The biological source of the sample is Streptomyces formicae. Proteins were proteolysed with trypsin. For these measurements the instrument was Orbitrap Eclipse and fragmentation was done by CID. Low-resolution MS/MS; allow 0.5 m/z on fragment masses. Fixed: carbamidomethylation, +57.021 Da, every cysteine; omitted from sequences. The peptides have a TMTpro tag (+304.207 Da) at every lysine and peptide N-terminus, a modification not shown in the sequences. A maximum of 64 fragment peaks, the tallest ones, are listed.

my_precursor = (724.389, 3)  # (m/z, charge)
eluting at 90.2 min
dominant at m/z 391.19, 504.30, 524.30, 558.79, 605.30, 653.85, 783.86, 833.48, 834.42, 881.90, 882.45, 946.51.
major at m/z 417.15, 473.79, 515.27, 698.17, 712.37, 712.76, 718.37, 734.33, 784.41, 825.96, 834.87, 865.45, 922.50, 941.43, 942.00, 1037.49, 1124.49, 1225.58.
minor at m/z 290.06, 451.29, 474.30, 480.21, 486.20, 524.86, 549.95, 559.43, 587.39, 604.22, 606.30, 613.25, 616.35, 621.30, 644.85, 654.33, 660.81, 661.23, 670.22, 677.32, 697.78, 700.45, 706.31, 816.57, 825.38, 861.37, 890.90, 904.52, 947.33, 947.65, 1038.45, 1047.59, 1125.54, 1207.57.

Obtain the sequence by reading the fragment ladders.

The precursor ion at m/z 724.389 carries charge 3+, so its neutral mass is 2170.145 Da.

Reading from the C-terminal end, the y series starts at water plus a proton (19.018):
y2 290.06: +271.04 = tentatively D + R, order unknown
y3 391.19: +101.13 = T
y4 504.30: +113.11 = L/I
y5 605.30: +101.00 = T
y6 718.37: +113.07 = L/I
y7 865.45: +147.08 = F
y8 922.50: +57.05 = G
y9 1037.49: +114.99 = D
y10 1124.49: +87.00 = S
y11 1225.58: +101.09 = T
Subtract the last y ion from the whole peptide (MH+): 945.57 = an unassigned stretch

b ladder, read from the N-terminal end, beginning with a proton (1.007):
b? 677.32: +676.31 = perhaps W + W, after taking off the terminal +304.21
b? 734.33: +57.01 = G
b? 833.48: +99.15 = V
b? 946.51: +113.03 = L/I
b? 1047.59: +101.08 = T

What the steps support is [676.31]GVLTSDGFLTLT[271.04]; they leave the rest open. Mass does not tell L from I, so L stands for either.

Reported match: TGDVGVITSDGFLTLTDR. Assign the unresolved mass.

Gap 676.31 -> (+304.21)-TGDV (676.372)
Gap 271.04 -> DR (271.128)
Its calculated mass is 2170.144 Da, and the precursor gives 2170.145.

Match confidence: secure
Identified fragments: y2 290.06, y3 391.19, y4-H2O 486.20, y4 504.30, b9-H2O^2 558.79, y5 605.30, y5 iso1 606.30, y11^2 613.25, b10-H2O^2 616.35, b11-H2O^2 644.85, b11^2 653.85, y12-H2O^2 660.81, y12^2 670.22, b4 677.32, y6-H2O 700.45, y6 718.37, b5 734.33, b13^2 783.86, b14-H2O^2 825.38, b6 833.48, b14^2 834.42, y7 865.45, b15^2 890.90, y8-H2O 904.52, y8 922.50, b16^2 941.43, b7 946.51, b7 iso1 947.33, y9 1037.49, y9 iso1 1038.45, b8 1047.59, y10 1124.49, y10 iso1 1125.54, y11-H2O 1207.57, y11 1225.58